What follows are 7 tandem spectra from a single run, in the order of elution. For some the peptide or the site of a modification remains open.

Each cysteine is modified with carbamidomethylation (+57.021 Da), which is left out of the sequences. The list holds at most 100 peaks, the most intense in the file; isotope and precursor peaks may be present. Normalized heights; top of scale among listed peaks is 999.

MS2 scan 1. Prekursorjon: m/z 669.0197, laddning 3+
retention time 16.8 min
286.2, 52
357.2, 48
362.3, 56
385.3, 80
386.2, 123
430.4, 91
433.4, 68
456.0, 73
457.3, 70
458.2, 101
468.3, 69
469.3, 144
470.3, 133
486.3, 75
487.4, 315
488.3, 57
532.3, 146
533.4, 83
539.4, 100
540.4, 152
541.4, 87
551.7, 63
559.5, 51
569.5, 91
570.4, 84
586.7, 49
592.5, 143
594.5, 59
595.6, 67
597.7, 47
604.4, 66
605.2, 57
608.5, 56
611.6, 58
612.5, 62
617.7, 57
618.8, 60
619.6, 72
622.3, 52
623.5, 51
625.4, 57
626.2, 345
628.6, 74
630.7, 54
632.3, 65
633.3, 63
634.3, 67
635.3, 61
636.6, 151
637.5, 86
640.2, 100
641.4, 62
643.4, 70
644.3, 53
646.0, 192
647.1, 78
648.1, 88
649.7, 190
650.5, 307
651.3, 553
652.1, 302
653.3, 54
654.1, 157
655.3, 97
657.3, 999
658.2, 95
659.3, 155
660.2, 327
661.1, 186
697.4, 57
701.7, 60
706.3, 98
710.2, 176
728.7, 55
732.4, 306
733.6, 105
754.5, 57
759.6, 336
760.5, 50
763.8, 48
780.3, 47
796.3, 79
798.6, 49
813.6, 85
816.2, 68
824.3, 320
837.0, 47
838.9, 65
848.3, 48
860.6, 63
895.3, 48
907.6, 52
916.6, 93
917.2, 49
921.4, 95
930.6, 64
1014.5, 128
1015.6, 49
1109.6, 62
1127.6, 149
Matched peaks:
m/z 362.3: y3 +SQK
m/z 433.4: y4 +A
m/z 532.3: y5 +V
m/z 732.4: y7 +AE
m/z 860.6: y8 +K
m/z 487.4: y9^2 +L
m/z 646.0: y12^2 +TSE
m/z 710.2: y13^2 +Q
m/z 759.6: y14^2 +V
m/z 824.3: y15^2 +E
m/z 592.5: y16^3 +K
m/z 626.2: y17^3 +T
m/z 697.4: b6-18
m/z 1014.5: b9-18
m/z 1127.6: b10-18
m/z 813.6: b15-18^2
m/z 733.6: y7 M+1
m/z 1015.6: b9-18 M+1
Assignment: ETKEVQTSELKAEVASQK (prob. 0.99)
Theoretical neutral mass: 2004.0375 Da; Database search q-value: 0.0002

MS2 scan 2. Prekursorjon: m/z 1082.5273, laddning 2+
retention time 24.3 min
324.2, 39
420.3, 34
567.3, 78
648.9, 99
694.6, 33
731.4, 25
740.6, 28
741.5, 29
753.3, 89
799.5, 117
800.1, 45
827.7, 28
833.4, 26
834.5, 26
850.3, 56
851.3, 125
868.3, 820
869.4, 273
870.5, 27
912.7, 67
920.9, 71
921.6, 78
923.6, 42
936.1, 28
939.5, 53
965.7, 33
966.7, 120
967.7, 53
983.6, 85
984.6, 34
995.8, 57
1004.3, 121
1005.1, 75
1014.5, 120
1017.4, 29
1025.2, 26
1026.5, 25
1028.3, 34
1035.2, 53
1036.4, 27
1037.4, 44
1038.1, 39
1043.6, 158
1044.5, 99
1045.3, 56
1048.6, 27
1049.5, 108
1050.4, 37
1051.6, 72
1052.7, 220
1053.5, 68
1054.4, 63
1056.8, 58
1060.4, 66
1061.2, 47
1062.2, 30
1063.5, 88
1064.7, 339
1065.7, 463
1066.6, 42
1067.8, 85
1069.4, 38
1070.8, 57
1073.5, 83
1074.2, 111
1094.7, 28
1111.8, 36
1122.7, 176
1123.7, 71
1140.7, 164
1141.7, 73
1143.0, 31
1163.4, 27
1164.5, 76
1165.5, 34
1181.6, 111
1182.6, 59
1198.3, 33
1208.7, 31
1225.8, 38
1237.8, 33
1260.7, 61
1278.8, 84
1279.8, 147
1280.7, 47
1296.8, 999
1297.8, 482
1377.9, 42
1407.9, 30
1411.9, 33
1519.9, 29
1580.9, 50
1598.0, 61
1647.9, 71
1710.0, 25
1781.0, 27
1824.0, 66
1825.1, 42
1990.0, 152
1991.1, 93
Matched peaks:
m/z 983.6: y8
m/z 1111.8: y9 +Q
m/z 1225.8: y10 +N
m/z 1296.8: y11 +A
m/z 648.9: y11^2
m/z 1411.9: y12 +D
m/z 1598.0: y13 +W
m/z 799.5: y13^2
m/z 1014.5: y16^2 +WNE
m/z 324.2: b2 +HW
m/z 567.3: b4 +NE
m/z 753.3: b5 +W
m/z 868.3: b6 +D
m/z 939.5: b7 +A
m/z 1181.6: b9 +NQ
m/z 1647.9: b13
m/z 1990.0: b16 +SVR
m/z 740.6: y6-18
m/z 741.5: y6-17
m/z 965.7: y8-18
m/z 966.7: y8-17
m/z 1094.7: y9-17
m/z 1208.7: y10-17
m/z 1278.8: y11-18
m/z 1279.8: y11-17
m/z 1580.9: y13-17
m/z 1824.0: y15-17
m/z 420.3: b3-18
m/z 850.3: b6-18
m/z 851.3: b6-17
m/z 1163.4: b9-18
m/z 1164.5: b9-17
m/z 1260.7: b10-18
m/z 1073.5: parent-18^2
m/z 869.4: b6 M+1
m/z 967.7: y8-17 M+1
m/z 984.6: y8 M+1
m/z 1165.5: b9-17 M+1
m/z 1182.6: b9 M+1
m/z 1280.7: y11-17 M+1
m/z 1297.8: y11 M+1
m/z 1825.1: y15-17 M+1
m/z 1991.1: b16 M+1
Assignment: HWNEWDANQPQLQSVRR (prob. 0.99)
Theoretical neutral mass: 2163.0358 Da; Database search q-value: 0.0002

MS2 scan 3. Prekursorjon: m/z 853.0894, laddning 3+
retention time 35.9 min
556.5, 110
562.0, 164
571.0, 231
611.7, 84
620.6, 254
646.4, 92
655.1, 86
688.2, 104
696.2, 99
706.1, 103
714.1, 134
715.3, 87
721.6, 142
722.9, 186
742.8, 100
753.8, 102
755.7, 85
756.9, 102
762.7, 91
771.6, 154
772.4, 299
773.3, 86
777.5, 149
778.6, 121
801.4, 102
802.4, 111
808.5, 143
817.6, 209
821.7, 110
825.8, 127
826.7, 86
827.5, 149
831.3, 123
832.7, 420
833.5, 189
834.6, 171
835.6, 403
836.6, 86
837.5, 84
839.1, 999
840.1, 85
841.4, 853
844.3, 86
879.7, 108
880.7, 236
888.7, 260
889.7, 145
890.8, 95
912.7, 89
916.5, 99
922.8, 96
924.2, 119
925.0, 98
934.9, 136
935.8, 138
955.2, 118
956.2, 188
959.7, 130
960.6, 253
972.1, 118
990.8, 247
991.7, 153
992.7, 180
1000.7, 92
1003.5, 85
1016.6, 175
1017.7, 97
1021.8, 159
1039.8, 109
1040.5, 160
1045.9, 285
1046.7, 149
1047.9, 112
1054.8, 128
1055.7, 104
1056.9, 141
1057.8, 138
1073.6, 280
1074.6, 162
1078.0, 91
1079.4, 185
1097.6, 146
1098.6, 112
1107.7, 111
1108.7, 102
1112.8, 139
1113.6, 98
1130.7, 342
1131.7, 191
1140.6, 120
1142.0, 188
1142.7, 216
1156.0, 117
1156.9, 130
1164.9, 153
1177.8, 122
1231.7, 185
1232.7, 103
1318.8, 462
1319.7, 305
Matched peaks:
m/z 835.6: y17^2
m/z 912.7: y19^2 +PG
m/z 831.3: b8
Assignment: MGSTMEPPGGAYLHLGAVTSPVGTAR (prob. 0.65)

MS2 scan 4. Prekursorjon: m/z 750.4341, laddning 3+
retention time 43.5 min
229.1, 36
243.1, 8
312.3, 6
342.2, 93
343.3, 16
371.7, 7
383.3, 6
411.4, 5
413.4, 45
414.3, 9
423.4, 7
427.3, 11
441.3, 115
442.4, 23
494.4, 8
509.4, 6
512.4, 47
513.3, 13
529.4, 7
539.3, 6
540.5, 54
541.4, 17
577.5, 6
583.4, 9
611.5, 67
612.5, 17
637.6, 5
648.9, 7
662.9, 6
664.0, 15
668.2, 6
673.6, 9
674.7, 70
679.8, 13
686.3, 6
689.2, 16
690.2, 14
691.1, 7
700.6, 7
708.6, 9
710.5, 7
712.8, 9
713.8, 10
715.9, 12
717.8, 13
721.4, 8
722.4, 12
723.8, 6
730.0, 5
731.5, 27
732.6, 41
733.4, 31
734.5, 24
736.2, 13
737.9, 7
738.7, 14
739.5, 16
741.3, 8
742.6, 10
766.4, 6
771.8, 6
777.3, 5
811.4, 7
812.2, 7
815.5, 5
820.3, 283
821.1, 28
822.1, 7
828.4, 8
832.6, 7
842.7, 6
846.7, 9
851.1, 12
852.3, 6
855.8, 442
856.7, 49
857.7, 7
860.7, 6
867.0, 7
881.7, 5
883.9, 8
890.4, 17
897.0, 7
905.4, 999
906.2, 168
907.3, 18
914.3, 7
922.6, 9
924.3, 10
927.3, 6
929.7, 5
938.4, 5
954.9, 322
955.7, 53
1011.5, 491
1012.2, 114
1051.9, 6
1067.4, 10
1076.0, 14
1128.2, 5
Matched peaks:
m/z 820.3: y15^2
m/z 855.8: y16^2 +A
m/z 905.4: y17^2 +V
m/z 954.9: y18^2 +V
m/z 1011.5: y19^2 +L
m/z 674.7: y19^3
m/z 229.1: b2 +VE
m/z 342.2: b3 +L
m/z 441.3: b4 +V
m/z 540.5: b5 +V
m/z 611.5: b6 +A
m/z 442.4: b4 M+1
m/z 541.4: b5 M+1
m/z 612.5: b6 M+1
Assignment: VELVVAPAGVTLKEANEILQR (prob. 0.90)
Theoretical neutral mass: 2248.2791 Da; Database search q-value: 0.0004

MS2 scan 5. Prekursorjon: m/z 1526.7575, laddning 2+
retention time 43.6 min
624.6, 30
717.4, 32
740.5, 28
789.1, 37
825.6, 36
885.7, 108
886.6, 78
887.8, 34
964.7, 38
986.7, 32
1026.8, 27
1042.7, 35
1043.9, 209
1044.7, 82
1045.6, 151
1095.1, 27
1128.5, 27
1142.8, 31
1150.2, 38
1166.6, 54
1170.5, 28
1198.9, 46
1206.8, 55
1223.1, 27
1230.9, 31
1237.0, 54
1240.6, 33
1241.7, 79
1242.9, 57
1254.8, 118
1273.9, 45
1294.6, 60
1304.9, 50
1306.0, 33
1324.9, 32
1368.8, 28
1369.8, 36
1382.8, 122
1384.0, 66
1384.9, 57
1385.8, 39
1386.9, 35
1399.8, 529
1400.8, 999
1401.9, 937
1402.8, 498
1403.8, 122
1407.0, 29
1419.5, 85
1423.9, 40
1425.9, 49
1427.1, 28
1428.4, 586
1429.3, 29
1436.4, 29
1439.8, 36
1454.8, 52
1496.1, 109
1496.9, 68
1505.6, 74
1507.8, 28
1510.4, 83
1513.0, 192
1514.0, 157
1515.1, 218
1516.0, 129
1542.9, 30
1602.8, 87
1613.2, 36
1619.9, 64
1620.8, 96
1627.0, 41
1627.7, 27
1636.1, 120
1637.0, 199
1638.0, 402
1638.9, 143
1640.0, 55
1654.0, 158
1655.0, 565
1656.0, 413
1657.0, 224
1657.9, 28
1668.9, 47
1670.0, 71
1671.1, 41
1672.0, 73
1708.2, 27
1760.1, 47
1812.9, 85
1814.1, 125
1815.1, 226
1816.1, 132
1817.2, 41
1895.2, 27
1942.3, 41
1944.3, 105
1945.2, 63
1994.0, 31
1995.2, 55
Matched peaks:
m/z 717.4: y6
m/z 885.7: y8 +PA
m/z 986.7: y9 +T
m/z 1043.9: y10 +G
m/z 1142.8: y11 +V
m/z 1399.8: y13 +PC
m/z 1513.0: y14 +L
m/z 1668.9: y16 +GV
m/z 1812.9: y18 +GS
m/z 1240.6: b13
m/z 1654.0: b18
m/z 1382.8: y13-17
m/z 1423.9: b16-18
m/z 1636.1: b18-18
m/z 1637.0: b18-17
m/z 886.6: y8 M+1
m/z 1044.7: y10 M+1
m/z 1384.0: y13-17 M+1
m/z 1514.0: y14 M+1
Assignment: SLGPLGGGGQTWEGSGVLPCVGTPAEQALEK (prob. 0.90)
Theoretical neutral mass: 3051.4972 Da; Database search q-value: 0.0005

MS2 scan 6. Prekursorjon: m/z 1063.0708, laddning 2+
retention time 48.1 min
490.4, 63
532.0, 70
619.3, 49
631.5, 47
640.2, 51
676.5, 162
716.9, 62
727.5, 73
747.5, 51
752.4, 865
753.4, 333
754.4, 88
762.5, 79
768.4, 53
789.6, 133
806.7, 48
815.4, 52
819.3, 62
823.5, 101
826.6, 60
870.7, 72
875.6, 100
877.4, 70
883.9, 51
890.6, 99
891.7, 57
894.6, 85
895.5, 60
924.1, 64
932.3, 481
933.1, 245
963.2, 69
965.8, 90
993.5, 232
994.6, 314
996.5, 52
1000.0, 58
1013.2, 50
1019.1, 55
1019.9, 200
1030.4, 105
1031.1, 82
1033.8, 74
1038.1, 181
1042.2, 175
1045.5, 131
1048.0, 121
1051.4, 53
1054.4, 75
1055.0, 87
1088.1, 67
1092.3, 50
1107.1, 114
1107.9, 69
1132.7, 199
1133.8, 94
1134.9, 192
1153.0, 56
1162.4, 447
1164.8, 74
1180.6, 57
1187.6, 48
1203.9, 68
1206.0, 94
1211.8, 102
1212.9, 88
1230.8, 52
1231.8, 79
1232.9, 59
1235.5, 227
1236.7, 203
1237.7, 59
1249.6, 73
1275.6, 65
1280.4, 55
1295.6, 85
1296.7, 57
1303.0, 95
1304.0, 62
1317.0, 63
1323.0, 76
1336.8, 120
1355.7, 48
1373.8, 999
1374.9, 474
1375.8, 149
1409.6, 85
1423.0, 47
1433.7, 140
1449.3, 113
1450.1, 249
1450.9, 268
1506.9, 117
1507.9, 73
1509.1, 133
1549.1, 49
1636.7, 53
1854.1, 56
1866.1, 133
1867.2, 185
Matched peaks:
m/z 676.5: y6
m/z 789.6: y7 +L
m/z 890.6: y8 +T
m/z 1019.9: y9 +E
m/z 1132.7: y10 +L
m/z 1231.8: y11 +V
m/z 1303.0: y12 +A
m/z 1373.8: y13 +A
m/z 932.3: y17^2
m/z 752.4: b6
m/z 823.5: b7 +A
m/z 894.6: b8 +A
m/z 993.5: b9 +V
m/z 1235.5: b11 +LE
m/z 1336.8: b12 +T
m/z 1506.9: b14 +LG
m/z 1866.1: b17 +PYV
m/z 1355.7: y13-18
m/z 877.4: b8-17
m/z 753.4: b6 M+1
m/z 891.7: y8 M+1
m/z 895.5: b8 M+1
m/z 1133.8: y10 M+1
m/z 1232.9: y11 M+1
m/z 1236.7: b11 M+1
m/z 1304.0: y12 M+1
m/z 1374.9: y13 M+1
m/z 1507.9: b14 M+1
m/z 1867.2: b17 M+1
Assignment: FDRFADAAVLETLGPYVLK (prob. 0.99)
Theoretical neutral mass: 2124.1255 Da; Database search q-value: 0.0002

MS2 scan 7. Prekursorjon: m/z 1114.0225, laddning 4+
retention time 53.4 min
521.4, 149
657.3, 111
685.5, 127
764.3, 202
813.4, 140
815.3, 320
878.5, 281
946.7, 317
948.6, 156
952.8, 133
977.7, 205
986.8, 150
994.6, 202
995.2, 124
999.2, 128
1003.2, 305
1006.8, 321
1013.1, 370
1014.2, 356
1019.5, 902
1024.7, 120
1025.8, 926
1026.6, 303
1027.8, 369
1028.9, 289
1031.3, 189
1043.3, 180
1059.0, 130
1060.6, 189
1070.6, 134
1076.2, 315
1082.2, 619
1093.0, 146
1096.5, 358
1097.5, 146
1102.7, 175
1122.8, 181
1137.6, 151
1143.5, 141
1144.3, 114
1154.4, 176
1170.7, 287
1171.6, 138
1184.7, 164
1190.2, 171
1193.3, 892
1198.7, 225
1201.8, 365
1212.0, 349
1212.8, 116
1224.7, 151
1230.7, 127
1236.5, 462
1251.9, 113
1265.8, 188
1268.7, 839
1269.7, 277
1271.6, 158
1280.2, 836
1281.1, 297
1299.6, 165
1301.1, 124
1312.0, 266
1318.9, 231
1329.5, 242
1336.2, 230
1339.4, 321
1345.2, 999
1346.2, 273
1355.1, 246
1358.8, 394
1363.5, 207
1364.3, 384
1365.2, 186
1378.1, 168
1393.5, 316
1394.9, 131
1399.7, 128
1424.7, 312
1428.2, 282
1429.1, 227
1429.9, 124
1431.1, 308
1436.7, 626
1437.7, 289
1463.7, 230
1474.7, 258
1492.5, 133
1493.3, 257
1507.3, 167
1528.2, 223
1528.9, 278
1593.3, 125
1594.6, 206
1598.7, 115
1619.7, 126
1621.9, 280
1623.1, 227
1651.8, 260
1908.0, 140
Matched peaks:
m/z 521.4: y5
m/z 878.5: y8 +NNE
m/z 1025.8: y9 +F
m/z 1212.0: y10 +W
m/z 1268.7: y11 +G
m/z 1399.7: y12 +M
m/z 1122.8: b9
m/z 946.7: b15^2
m/z 1003.2: b16^2 +I
m/z 1492.5: b24^2
m/z 1528.2: b25^2 +A
m/z 1621.9: b27^2 +MG
m/z 1436.7: b36^3
m/z 1026.6: y9 M+1
m/z 1212.8: y10 M+1
m/z 1269.7: y11 M+1
Assignment: ITIFEKENFIGRQWEICDDYPSLQAMGWFNNEVGSMK (prob. 0.90)
Theoretical neutral mass: 4452.0654 Da; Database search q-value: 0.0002

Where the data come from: Organism of origin: Mus musculus. The sample was digested using trypsin. The instrument in this experiment was LTQ Orbitrap Velos. Fragment masses are of low resolution, good to about 0.5 m/z.